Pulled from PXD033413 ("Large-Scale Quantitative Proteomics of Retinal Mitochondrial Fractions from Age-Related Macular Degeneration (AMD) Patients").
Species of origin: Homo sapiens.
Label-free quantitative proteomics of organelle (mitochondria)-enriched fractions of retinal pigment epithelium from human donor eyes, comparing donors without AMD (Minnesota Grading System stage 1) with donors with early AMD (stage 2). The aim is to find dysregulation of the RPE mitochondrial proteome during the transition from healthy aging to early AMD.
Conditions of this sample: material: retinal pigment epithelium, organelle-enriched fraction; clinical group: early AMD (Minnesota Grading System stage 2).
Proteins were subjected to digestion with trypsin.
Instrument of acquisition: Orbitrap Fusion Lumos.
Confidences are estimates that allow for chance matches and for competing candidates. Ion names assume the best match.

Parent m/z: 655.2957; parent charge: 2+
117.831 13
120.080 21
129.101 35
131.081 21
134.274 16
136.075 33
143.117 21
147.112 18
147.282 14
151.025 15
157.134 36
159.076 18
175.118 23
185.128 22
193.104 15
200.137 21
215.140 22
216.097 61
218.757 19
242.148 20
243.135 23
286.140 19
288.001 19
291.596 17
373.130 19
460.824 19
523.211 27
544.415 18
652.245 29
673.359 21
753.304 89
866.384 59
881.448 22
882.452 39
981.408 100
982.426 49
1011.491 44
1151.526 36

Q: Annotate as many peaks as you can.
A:
y1+ +R	175.118
y4+ +MC[+57.0215]G	523.211
y5+ +E	652.245
y6+ +T	753.304
y7+ +L	866.384
y8+ +D	981.408
y10+ +GL	1151.526
b2+ +SA	159.076
b3+ +G	216.097
a2+	131.081
int LT	215.140
int AGL	242.148
int GLD	286.140

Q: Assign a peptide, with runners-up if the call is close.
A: SAGLDLTEMC[+57.0215]GR
Posterior probability: 0.99

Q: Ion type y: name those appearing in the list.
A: y1, y4, y5, y6, y7, y8 and y10.